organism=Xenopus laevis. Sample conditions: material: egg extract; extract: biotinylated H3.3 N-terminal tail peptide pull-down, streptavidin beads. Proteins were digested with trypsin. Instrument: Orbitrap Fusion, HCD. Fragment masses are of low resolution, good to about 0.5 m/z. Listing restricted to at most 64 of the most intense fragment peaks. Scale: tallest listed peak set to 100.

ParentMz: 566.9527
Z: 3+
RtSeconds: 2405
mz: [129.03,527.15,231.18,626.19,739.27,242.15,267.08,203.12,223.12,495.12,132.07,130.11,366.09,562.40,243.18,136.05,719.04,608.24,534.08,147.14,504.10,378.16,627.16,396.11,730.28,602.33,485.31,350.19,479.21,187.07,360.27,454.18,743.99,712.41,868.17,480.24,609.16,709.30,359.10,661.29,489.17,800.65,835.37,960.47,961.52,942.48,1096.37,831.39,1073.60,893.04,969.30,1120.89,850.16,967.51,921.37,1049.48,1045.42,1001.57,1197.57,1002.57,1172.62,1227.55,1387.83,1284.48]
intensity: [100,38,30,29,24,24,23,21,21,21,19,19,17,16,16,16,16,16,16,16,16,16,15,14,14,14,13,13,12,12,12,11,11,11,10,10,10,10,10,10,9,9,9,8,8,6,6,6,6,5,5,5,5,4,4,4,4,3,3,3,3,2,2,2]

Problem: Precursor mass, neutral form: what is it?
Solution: The value is 1697.836 Da, the product of (m/z − 1.00728) and 3.

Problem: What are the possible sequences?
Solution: LKTEEETELVHEEL (99%)

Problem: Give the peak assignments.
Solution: y1 (132.07), b2 (242.15), b6²⁺ (366.09), b4-H2O (454.18), y8²⁺ (485.31), y4 (527.15), y5-H2O (608.24), y5 (626.19), y5 iso1 (627.16), b6 (730.28), y6 (739.27), b7 (831.39), b8-H2O (942.48), b8 (960.47), y8 (969.30), b9 (1073.60), b10 (1172.62), y10 (1227.55)

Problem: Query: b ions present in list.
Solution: b2, b6, b7, b8, b9 and b10.